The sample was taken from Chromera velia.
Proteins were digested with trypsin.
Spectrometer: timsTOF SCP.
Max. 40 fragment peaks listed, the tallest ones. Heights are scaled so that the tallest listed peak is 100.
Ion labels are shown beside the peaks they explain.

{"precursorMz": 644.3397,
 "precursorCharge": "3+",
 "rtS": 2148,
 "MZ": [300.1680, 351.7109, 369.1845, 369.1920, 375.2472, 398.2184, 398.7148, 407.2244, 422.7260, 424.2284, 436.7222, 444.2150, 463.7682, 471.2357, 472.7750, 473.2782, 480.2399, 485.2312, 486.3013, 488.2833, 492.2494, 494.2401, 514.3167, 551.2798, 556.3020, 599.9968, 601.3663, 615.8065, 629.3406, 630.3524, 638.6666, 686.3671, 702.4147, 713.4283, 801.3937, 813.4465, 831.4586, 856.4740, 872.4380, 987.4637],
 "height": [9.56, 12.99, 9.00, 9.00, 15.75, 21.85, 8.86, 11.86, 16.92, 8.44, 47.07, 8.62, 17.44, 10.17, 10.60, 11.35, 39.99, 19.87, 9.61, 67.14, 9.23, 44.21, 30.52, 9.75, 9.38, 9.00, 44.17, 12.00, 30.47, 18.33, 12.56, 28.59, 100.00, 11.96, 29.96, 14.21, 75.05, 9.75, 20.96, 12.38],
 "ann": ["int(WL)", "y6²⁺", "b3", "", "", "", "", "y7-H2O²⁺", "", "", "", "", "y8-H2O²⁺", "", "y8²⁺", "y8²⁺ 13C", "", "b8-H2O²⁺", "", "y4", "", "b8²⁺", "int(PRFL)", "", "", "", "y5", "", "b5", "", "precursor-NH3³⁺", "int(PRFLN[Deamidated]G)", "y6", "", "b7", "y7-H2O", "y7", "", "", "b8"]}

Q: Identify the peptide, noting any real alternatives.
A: DPRFLN[Deamidated]GWLETINNLK (prob. 95%)

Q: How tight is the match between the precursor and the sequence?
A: Referenced to the computed m/z of 644.3389, the error is +1.2 ppm.

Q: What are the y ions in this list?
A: y4, y5, y6, y7 and y8.

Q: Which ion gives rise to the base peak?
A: m/z 702.4147: y6, the last 6 residues (TINNLK), charge 1+.

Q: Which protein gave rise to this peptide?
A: photosystem I (psaB, D9IXI4), residues 898 to 913.